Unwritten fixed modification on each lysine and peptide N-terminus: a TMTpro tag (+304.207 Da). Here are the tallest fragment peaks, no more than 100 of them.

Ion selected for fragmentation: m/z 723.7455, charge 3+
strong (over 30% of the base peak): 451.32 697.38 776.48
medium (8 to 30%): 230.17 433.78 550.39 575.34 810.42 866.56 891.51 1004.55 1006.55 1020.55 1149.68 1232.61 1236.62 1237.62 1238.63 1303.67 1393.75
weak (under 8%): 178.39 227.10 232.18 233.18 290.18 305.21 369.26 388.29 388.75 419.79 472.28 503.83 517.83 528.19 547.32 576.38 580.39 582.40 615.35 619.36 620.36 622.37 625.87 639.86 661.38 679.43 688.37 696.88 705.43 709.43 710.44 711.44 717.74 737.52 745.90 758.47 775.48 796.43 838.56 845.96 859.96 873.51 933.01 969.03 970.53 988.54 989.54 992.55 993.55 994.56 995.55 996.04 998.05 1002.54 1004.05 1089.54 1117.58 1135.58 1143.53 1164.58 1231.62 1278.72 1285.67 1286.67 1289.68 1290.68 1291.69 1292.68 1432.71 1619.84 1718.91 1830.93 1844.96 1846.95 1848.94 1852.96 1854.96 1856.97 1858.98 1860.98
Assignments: 451.32 -> y1 +K | 550.39 -> y2 +V | 679.43 -> y3 +E | 776.48 -> y4 +P | 388.75 -> y4^2 | 891.51 -> y5 +D | 1020.55 -> y6 +E | 1135.58 -> y7 +D | 1303.67 -> y9 +PA | 1432.71 -> y10 +E | 737.52 -> b1 +K | 369.26 -> b1^2 | 866.56 -> b2 +E | 433.78 -> b2^2 | 517.83 -> b4^2 +PA | 1149.68 -> b5 +D | 575.34 -> b5^2 | 1278.72 -> b6 +E | 639.86 -> b6^2 | 1393.75 -> b7 +D | 697.38 -> b7^2 | 745.90 -> b8^2 +P | 1619.84 -> b9 +E | 810.42 -> b9^2 | 1718.91 -> b10 +V | 859.96 -> b10^2 | 758.47 -> y4-H2O | 1002.54 -> y6-H2O | 1117.58 -> y7-H2O | 1285.67 -> y9-H2O | 688.37 -> b7-H2O^2 | 838.56 -> a2 | 717.74 -> parent-H2O^3 | 227.10 -> int. EP | 528.19 -> int. PADED | 305.21 -> whole tag | 1286.67 -> y9-H2O iso1
Best match: KEPADEDPEVK
Estimated probability: 99%
Mods: only the fixed ones; Theoretical neutral mass: 2168.2146 Da; Explained intensity: 60%; Backbone bonds with an ion: 9 of 10; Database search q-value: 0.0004; Species: Saccharomyces cerevisiae; Observed mass: 2168.215 Da; Order not shown by the fragments: P3-A4

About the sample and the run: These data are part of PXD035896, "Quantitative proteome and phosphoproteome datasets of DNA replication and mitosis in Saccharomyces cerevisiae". Source organism: Saccharomyces cerevisiae. Experimental condition: strain: W303; material: cells; genotype: wild type; medium: YEPD (yeast extract, peptone, glucose); method: TMT isobaric labelling. The proteins underwent trypsin digestion. Note that fragmentation was by HCD.